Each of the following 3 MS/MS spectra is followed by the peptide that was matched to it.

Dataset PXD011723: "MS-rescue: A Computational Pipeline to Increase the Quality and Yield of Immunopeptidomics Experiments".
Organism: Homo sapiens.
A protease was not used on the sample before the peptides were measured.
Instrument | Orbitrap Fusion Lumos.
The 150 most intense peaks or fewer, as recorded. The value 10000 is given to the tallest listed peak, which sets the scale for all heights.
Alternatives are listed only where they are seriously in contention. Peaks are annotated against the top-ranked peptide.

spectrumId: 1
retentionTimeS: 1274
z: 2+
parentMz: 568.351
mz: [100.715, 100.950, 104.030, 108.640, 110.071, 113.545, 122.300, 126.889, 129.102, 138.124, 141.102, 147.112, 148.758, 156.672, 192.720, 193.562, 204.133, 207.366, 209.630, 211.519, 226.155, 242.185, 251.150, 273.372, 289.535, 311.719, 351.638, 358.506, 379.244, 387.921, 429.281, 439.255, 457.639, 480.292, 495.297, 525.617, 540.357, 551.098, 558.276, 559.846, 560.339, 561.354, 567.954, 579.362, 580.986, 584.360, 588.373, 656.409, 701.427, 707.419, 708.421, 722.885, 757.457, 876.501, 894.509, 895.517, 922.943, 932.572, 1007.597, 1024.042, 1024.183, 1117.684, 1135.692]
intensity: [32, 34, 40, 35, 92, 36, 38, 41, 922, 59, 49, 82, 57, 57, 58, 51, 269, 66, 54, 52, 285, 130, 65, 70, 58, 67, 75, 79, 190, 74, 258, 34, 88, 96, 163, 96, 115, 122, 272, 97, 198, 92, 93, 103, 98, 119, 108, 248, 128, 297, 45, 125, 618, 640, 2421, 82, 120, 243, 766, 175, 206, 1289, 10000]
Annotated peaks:
* 1135.692 = p
* 894.509 = y8
* 129.102 = y1-H2O
* 1007.597 = y9
* 876.501 = y8-H2O
* 757.457 = y7
* 707.419 = b6
* 204.133 = y2
* 429.281 = y4
* 656.409 = y6
* 932.572 = b8
* 379.244 = b3
* 495.297 = b9²⁺
* 242.185 = b2
* 579.362 = b5
* 480.292 = b4
* 110.071 = imm H
* 561.354 = b5-H2O
* 895.517 = y8 13C
* 147.112 = y1
* 708.421 = b6 13C
Match: KLHTVQPKGK
ID confidence: 99%
Close rivals: none
Mods: none
Residues the ladder does not order: P7-K8

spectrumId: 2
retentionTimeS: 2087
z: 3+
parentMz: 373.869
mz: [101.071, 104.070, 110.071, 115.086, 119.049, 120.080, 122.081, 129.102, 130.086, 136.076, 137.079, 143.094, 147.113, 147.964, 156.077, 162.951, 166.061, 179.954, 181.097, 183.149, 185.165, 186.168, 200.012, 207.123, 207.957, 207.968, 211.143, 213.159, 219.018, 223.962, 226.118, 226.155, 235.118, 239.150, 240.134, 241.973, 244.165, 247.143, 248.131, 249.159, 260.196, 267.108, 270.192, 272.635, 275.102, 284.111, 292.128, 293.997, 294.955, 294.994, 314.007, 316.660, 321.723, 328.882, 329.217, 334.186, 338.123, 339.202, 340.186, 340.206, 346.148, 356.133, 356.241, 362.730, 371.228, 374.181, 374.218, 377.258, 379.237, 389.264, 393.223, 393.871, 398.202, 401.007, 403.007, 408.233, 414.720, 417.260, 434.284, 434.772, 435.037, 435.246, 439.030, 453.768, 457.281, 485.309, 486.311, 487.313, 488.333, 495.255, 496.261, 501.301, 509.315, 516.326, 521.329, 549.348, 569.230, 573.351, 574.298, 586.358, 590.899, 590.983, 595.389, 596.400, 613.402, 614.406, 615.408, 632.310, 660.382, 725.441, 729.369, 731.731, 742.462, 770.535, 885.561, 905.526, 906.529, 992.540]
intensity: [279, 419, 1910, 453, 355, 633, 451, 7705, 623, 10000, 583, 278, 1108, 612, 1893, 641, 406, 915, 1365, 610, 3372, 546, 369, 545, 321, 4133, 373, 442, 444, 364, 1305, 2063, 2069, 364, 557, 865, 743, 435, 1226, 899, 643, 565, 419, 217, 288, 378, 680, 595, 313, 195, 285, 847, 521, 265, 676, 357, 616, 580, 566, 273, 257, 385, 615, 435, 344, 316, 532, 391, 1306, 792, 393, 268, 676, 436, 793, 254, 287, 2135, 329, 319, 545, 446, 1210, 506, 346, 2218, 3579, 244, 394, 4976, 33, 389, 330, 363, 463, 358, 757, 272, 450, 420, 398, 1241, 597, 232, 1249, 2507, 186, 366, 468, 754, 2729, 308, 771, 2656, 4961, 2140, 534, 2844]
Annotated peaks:
* 136.076 = imm Y
* 495.255 = y4
* 729.369 = y6
* 110.071 = imm H
* 156.077 = y1
* 248.131 = y4²⁺
* 316.660 = y5²⁺
* 398.202 = y3
* 137.079 = imm Y 13C
* 340.186 = PLE internal
* 267.108 = y2-H2O
* 574.298 = PHPLE internal
* 632.310 = y5
* 334.186 = VPH internal
* 414.720 = y7²⁺
* 496.261 = y4 13C
Match: YKVPHPLEH
ID confidence: 99%
Close rivals: none
Mods: none
Residues the ladder does not order: Y1-K2, L7-E8

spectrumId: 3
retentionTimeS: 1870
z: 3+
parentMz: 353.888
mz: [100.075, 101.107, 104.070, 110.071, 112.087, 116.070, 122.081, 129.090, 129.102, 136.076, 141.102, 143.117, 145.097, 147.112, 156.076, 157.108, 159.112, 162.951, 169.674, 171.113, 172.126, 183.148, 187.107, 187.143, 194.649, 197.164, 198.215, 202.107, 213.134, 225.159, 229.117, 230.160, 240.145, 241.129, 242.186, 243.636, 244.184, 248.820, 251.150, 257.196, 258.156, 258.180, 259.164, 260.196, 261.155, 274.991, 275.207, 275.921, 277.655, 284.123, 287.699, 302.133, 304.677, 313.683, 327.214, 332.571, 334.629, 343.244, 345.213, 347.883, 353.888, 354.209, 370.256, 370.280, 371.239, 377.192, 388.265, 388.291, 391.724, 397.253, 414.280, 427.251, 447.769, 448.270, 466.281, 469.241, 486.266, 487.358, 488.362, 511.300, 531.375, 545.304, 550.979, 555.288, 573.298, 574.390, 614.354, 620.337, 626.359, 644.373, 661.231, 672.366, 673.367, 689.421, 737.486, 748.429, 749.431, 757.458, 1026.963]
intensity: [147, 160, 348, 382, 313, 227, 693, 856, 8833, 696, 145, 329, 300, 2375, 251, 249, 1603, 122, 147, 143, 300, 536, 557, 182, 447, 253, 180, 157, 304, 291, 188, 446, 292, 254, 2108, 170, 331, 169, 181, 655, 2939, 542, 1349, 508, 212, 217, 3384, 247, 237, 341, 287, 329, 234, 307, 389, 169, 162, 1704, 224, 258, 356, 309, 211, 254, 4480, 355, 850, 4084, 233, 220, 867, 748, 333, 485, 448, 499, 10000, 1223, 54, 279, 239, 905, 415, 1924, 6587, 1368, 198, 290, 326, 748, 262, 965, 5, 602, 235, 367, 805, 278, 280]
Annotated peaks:
* 486.266 = b4
* 129.102 = y1-H2O
* 573.298 = b5
* 371.239 = b3
* 388.291 = y3
* 275.207 = y2
* 258.156 = b2
* 147.112 = y1
* 242.186 = LK internal
* 555.288 = b5-H2O
* 343.244 = a3
* 159.112 = SV-CO internal
* 574.390 = y5
* 487.358 = y4
* 672.366 = b6
* 545.304 = a5
* 644.373 = a6
* 257.196 = y2-H2O
* 689.421 = y6
* 187.107 = SV internal
* 258.180 = y2-NH3
* 469.241 = b4-NH3
* 448.270 = b8-H2O²⁺
* 194.649 = y3²⁺
* 230.160 = a2
* 353.888 = p³⁺
* 284.123 = DSV-H2O internal
* 244.184 = y4²⁺
* 302.133 = DSV internal
* 112.087 = imm R-NH3
* 240.145 = b2-H2O
* 287.699 = y5²⁺
* 347.883 = p-H2O³⁺
* 241.129 = b2-NH3
* 370.280 = y3-H2O
* 345.213 = y6²⁺
* 229.117 = LD internal
* 243.636 = b4²⁺
* 101.107 = imm K
* 488.362 = y4 13C
* 673.367 = b6 13C
Match: RTLDSVLKK
ID confidence: 99%
Close rivals: none
Mods: none
Taxon: Homo sapiens
Residues the ladder does not order: R1-T2